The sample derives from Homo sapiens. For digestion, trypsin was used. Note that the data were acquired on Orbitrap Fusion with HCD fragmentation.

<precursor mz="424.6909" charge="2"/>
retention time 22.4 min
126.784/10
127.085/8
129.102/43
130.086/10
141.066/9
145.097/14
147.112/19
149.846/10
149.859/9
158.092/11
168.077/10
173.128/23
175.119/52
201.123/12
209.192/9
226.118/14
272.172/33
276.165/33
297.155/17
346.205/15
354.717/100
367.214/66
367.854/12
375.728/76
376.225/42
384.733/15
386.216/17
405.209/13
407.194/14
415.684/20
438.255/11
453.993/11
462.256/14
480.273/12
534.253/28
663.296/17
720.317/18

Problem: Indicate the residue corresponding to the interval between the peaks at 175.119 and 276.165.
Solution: The spacing of 101.046 matches threonine (T), whose residue mass is 101.048.

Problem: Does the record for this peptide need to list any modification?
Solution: The answer is no.

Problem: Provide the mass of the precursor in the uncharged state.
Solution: From (m/z − 1.00728) × 2 we get 847.367 Da.

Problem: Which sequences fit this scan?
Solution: QGEEETR (confidence 99%)

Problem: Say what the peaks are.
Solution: 175.119 [y1], 276.165 [y2], 534.253 [y4], 415.684 [prec-18^2], 720.317 [y6], 663.296 [y5], 405.209 [y3], 158.092 [a2], 168.077 [b2-18]

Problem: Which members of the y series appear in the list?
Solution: y1, y2, y3, y4, y5 and y6.

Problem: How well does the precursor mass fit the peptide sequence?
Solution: Since the calculated m/z is 424.6909, the error works out to +0.1 ppm.

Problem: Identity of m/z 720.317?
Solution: m/z 720.317 = y6; the last 6 residues (GEEETR), charge 1+.